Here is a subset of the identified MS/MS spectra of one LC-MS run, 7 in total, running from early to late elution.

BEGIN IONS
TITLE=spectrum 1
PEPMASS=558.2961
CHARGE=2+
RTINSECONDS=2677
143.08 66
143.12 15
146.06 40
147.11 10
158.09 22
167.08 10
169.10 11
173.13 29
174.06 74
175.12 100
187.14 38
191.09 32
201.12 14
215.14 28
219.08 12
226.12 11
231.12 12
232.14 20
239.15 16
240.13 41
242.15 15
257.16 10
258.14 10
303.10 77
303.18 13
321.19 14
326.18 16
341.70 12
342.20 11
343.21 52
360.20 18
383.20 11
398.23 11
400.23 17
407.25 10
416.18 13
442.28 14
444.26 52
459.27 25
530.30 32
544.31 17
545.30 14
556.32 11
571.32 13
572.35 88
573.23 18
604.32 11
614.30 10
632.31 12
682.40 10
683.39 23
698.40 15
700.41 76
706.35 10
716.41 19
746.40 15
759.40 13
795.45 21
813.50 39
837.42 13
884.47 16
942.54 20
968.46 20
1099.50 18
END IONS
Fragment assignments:
- y1 +R, 175.12
- y3 +PA, 343.21
- y4 +T, 444.26
- y5 +K, 572.35
- y6 +Q, 700.41
- y7 +L, 813.50
- y7^2+, 407.25
- y8 +E, 942.54
- b1 +[Acetyl]-M, 174.06
- b2 +E, 303.10
- b3 +L, 416.18
- y1-17, 158.09
- y3-17, 326.18
- y6-18, 682.40
- y6-17, 683.39
- y6-18^2+, 341.70
- y6-17^2+, 342.20
- a1, 146.06
- int. PA, 169.10
- int. LQ, 242.15
- int. QK, 257.16
Assignment: [Acetyl]-MELQKTPAR [high]
Modified residues: acetylation on the N-terminus; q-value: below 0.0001; Protein: 2'-5' oligoadenylate synthase (OAS1, A0A9L0SI36); Neutral mass: 1114.578 Da; Residues whose order the peaks leave open: P7-A8

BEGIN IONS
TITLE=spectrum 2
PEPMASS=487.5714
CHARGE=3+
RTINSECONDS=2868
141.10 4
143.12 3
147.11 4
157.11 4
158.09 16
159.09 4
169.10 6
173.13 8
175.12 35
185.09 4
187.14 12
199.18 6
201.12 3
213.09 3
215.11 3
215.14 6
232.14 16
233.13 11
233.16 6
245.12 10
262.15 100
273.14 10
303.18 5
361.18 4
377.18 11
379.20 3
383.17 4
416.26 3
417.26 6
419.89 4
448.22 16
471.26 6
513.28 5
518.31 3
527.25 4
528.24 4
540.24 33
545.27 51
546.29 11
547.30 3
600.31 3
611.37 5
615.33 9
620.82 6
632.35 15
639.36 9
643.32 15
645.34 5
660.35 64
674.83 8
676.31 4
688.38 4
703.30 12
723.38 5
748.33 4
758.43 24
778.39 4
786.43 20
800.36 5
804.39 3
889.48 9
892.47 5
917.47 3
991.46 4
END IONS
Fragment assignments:
- y1 +R, 175.12
- y2 +G, 232.14
- y3 +E, 361.18
- y4 +S, 448.22
- y5 +P, 545.27
- y5^2+, 273.14
- y1-18, 157.11
- y1-17, 158.09
- y2-17, 215.11
- y5-17, 528.24
- y10-18^2+, 600.31
- b3-17, 383.17
- imm(W), 159.09
Assignment: DQRWSRSPSEGR [fairly high]
Modified residues: none; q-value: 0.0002; Protein: Voltage-dependent P/Q-type calcium channel subunit alpha (CACNA1A, A0A3Q2HEI4); Neutral mass: 1459.692 Da; Residues whose order the peaks leave open: D1-S7
Likely co-fragmented peptide: FLRENPYYDSR, charge 3, m/z 487.24; its peaks: y2 262.15, y3 377.18, b3 417.26, y4 540.24, b5 660.35, y5 703.30, y6 800.36

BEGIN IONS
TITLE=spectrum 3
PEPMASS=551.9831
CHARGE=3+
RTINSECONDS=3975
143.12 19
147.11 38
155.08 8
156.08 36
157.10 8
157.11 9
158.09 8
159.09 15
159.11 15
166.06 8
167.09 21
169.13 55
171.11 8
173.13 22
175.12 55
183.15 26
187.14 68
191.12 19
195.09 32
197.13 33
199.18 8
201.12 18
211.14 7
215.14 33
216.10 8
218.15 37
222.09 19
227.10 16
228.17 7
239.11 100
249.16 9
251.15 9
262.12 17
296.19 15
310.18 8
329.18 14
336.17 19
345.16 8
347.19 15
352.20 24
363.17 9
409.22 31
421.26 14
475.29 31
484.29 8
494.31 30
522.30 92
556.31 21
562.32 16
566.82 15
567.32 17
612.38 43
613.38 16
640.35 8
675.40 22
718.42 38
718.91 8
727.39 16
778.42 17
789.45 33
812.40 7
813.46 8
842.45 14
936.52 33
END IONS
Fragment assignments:
- y1 +K, 147.11
- y2 +A, 218.15
- y3 +E, 347.19
- y4 +K, 475.29
- y6 +TV, 675.40
- y7 +N, 789.45
- y8 +F, 936.52
- y10^2+ +PV, 566.82
- b2 +TH, 239.11
- b3 +L, 352.20
- b4 +G, 409.22
- b5 +L, 522.30
- b6^2+ +P, 310.18
- b7 +V, 718.42
- b13^2+, 718.91
- y2-17, 201.12
- y3-18, 329.18
- a5, 494.31
- int. FNT-18, 345.16
- int. FNT, 363.17
- int. HLGL, 421.26
Assignment: THLGLPVFNTVKEAK [high]
Modified residues: none; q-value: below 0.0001; Neutral mass: 1652.927 Da; Residues whose order the peaks leave open: T1-H2, T10-V11

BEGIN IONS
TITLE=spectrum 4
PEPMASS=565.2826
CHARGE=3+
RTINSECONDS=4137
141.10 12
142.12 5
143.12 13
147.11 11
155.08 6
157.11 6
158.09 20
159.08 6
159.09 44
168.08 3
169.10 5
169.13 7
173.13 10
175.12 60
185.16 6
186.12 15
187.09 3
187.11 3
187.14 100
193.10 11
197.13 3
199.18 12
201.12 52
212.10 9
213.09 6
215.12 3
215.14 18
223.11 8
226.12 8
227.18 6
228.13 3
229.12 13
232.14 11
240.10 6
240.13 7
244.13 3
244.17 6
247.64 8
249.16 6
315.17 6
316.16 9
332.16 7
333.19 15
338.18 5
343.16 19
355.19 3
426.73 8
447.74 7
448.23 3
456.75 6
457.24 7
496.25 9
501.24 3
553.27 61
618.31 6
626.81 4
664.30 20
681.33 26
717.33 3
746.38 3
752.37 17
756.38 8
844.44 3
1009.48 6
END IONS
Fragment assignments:
- y1 +R, 175.12
- y2 +G, 232.14
- y3 +T, 333.19
- y4 +Y, 496.25
- y5 +G, 553.27
- y6 +Q, 681.33
- y7 +A, 752.37
- y9 +AW, 1009.48
- y11^2+ +KD, 626.81
- b2 +DL, 229.12
- b3 +N, 343.16
- b7, 756.38
- y1-18, 157.11
- y1-17, 158.09
- y2-17, 215.12
- y3-17, 316.16
- y6-17, 664.30
- y6-18^2+, 332.16
- a2, 201.12
- a3, 315.17
- int. TG, 159.08
- int. LN, 228.13
- int. KD, 244.13
- int. KDAW, 501.24
- imm(W), 159.09
Assignment: DLNVKDAWAQGYTGR [high]
Modified residues: none; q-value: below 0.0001; Protein: Furin (FURIN, F7DHR9); Neutral mass: 1692.826 Da; Residues whose order the peaks leave open: D1-L2, K5-D6

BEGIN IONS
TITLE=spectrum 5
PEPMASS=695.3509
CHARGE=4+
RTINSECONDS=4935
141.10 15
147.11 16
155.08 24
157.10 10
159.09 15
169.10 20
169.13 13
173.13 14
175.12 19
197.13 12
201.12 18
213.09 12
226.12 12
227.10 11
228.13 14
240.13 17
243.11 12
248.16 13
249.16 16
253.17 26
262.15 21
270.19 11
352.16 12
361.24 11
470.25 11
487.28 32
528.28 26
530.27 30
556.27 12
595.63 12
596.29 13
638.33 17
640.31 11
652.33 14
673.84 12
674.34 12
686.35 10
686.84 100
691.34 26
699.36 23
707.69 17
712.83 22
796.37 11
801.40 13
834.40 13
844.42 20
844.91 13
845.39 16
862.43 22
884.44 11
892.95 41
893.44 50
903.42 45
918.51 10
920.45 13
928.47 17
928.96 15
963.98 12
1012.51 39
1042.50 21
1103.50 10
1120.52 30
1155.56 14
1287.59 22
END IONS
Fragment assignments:
- y1 +K, 147.11
- y2 +T, 248.16
- y3 +L, 361.24
- y14^2+, 844.42
- y15^2+ +P, 892.95
- y15^3+, 595.63
- y16^2+ +A, 928.47
- y17^2+ +A, 963.98
- y18^2+ +P, 1012.51
- y19^3+ +P, 707.69
- b3 +GGQ, 243.11
- y15-17^2+, 884.44
- b8-18, 640.31
- b10-18, 834.40
- int. PAA, 240.13
- y15^2+ 13C, 893.44
Assignment: GGQTGSLGPPAAPSSFRPEDELEHLTK [fairly high]
Modified residues: none; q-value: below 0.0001; Protein: LIM domain containing preferred translocation partner in lipoma (LPP, F7CTC3); Neutral mass: 2777.374 Da; Residues whose order the peaks leave open: G1-Q3, T4-G8, S14-H24

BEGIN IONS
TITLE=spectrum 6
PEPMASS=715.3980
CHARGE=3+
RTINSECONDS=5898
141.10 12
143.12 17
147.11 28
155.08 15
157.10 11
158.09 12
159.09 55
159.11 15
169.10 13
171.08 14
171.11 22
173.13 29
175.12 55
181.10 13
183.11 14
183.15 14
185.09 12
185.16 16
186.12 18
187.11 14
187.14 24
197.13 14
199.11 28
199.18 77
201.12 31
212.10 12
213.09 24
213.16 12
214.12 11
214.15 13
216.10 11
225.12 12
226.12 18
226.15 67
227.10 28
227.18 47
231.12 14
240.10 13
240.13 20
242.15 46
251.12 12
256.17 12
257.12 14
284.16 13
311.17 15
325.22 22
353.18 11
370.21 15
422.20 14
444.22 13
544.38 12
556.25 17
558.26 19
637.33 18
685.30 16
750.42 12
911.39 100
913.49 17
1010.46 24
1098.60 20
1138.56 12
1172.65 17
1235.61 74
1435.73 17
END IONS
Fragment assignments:
- y1 +R, 175.12
- y4 +YSM, 556.25
- y5 +E, 685.30
- y7 +PE, 911.39
- y8 +V, 1010.46
- y9 +K, 1138.56
- y10 +P, 1235.61
- y12 +SL, 1435.73
- b2 +LL, 227.18
- y1-17, 158.09
- a2, 199.18
- int. PKV, 325.22
- int. LQQ, 370.21
Assignment: LLLQQISLPKVPEEYSMR [high]
Modified residues: none; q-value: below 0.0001; Protein: Alpha-2-macroglobulin (A2M, F6RI47); Neutral mass: 2143.172 Da; Residues whose order the peaks leave open: L3-I6, S7-L8, P12-E13, Y15-M17

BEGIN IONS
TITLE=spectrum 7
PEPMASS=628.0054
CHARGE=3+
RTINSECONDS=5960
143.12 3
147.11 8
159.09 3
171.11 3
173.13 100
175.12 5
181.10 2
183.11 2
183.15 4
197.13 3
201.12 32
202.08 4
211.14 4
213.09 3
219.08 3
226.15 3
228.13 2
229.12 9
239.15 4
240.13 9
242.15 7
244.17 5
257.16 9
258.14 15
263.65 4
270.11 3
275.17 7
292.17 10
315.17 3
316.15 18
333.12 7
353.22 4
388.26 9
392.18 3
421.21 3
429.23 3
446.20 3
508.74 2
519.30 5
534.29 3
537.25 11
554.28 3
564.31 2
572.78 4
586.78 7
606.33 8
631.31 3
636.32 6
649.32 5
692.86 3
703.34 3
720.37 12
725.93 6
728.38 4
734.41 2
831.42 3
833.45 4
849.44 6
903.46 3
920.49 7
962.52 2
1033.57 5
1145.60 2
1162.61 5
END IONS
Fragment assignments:
- y1 +K, 147.11
- y2 +Q, 275.17
- y3 +L, 388.26
- y4 +M, 519.30
- y5 +S, 606.33
- y6 +N, 720.37
- y7 +L, 833.45
- y8 +S, 920.49
- y9 +L, 1033.57
- b2 +SL, 201.12
- b3 +D, 316.15
- b4 +L, 429.23
- b7 +YKE, 849.44
- b8 +L, 962.52
- y2-18, 257.16
- y2-17, 258.14
- y6-17, 703.34
- y8-17, 903.46
- b2-18, 183.11
- b7-18, 831.42
- b10-17, 1145.60
- a2, 173.13
- int. NS, 202.08
- int. SM, 219.08
- int. LN, 228.13
- int. LD, 229.12
- int. LQ, 242.15
- int. YK, 292.17
- int. SLN, 315.17
- int. NSM, 333.12
- int. DLY, 392.18
- int. YKE, 421.21
- int. LNSM, 446.20
- int. LYKE, 534.29
Assignment: SLDLYKELSLNSMLQK [high]
Modified residues: none; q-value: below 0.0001; Protein: Ribonuclease T2 (RNASET2, F6XNT7); Neutral mass: 1880.994 Da; Residues whose order the peaks leave open: S1-L2, Y5-E7

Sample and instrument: Species sampled: Equus caballus. Proteolytic enzyme: trypsin. Note that fragmentation was by HCD.